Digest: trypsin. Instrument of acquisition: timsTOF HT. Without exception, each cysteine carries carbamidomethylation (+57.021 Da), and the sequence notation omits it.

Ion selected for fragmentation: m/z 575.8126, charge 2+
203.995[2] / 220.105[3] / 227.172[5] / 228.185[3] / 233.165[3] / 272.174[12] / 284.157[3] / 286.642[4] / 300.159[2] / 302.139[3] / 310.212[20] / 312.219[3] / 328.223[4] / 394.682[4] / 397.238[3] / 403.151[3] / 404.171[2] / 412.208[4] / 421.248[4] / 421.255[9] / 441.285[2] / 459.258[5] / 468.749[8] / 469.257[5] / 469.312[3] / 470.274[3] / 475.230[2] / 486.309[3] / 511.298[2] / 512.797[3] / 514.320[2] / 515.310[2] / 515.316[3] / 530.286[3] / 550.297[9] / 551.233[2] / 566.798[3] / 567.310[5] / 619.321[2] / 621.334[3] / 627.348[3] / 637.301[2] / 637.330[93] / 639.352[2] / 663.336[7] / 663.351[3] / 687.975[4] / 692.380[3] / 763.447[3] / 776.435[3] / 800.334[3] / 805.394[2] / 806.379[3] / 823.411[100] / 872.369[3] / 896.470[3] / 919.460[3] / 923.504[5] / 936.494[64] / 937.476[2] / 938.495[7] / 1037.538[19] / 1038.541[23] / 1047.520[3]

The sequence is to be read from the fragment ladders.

Precursor: m/z 575.8126; charge: 2+; neutral mass: 1149.611 Da.

y series, reading in from the C-terminus, initial value water plus a proton (19.018):
y ion 421.255: +402.237 = a gap of unknown composition
y ion 550.297: +129.042 = E
y ion 637.330: +87.033 = S
y ion 823.411: +186.081 = W
y ion 936.494: +113.083 = L/I
y ion 1037.538: +101.044 = T
From the last y ion up to MH+: 113.08 = L/I

Putting the steps together: LTLWSE<gap 402.237>. This is not a full sequence. L = Leu or Ile.

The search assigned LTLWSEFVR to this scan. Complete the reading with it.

FVR weighs 402.238, for the gap of 402.237.
Whole peptide: calculated 1149.618 Da, measured 1149.611.

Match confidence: 99%
Peaks accounted for:
310.212 b3-H2O+
328.223 b3+
412.208 y6++
421.255 y3+
468.749 y7++
550.297 y4+
619.321 y5-H2O+
637.330 y5+
805.394 y6-H2O+
806.379 y6-NH3+
823.411 y6+
919.460 y7-NH3+
936.494 y7+
1037.538 y8+
1038.541 y8+ isotope